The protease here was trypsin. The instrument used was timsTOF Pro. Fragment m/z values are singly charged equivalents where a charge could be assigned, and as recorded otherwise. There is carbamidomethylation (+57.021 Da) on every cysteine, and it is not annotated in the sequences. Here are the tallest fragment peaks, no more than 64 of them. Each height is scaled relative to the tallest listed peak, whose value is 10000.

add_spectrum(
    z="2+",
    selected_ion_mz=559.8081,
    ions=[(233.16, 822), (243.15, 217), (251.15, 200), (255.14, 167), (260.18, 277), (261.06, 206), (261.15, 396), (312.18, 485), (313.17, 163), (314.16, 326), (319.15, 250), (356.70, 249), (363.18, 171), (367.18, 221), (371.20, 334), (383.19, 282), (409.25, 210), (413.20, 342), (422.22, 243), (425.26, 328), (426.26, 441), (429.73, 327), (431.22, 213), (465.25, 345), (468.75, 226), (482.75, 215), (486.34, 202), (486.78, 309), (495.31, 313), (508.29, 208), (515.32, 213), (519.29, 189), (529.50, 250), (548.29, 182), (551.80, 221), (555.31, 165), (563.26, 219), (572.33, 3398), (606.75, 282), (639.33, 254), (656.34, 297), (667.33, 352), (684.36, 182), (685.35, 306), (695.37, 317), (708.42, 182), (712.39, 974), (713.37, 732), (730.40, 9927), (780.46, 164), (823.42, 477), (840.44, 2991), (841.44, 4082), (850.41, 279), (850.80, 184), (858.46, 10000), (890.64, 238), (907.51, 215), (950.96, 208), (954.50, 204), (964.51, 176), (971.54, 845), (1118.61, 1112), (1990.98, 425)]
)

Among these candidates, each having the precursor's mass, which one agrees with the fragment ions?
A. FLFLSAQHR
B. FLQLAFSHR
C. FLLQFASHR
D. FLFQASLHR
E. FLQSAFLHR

E fits best.

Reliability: confident, 99%
Interpreted peaks: [(312.18, "y2 +HR"), (425.26, "y3 +L"), (572.33, "y4 +F"), (730.40, "y6 +SA"), (858.46, "y7 +Q"), (429.73, "y7^2"), (971.54, "y8 +L"), (712.39, "y6-H2O"), (713.37, "y6-NH3"), (356.70, "y6-H2O^2"), (840.44, "y7-H2O"), (841.44, "y7-NH3"), (243.15, "b2-H2O"), (371.20, "b3-H2O"), (233.16, "a2"), (1118.61, "precursor")]